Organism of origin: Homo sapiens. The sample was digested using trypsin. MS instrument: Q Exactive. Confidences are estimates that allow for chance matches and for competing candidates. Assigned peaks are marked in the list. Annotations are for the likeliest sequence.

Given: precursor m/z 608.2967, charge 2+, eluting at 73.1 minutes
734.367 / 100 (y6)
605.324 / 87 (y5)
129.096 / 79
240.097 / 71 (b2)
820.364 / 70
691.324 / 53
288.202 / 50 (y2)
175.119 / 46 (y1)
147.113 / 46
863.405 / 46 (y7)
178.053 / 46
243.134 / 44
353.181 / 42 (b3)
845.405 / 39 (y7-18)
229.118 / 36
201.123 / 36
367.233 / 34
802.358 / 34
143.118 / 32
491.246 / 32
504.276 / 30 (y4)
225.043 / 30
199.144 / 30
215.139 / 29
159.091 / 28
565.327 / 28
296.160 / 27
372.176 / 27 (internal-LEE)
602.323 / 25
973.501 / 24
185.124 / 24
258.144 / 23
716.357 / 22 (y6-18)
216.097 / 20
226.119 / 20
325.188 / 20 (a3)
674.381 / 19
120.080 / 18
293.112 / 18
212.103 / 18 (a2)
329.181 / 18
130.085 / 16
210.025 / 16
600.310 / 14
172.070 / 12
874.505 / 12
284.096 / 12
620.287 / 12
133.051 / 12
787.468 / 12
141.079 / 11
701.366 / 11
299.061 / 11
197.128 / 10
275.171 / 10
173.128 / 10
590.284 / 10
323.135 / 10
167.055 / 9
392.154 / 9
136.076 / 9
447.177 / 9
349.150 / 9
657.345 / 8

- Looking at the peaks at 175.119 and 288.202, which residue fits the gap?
  The two peaks differ by 113.083; this matches leucine or isoleucine (L/I), residue mass 113.084.

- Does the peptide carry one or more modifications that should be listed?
  Modified: yes (cyclisation to pyroglutamate on the N-terminus).

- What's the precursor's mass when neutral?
  Subtract 1.00728 from the m/z and multiply the result by 2: 1214.579 Da.

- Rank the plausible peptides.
  1. (pyro)-QQLEETSEIR (confidence 0.99)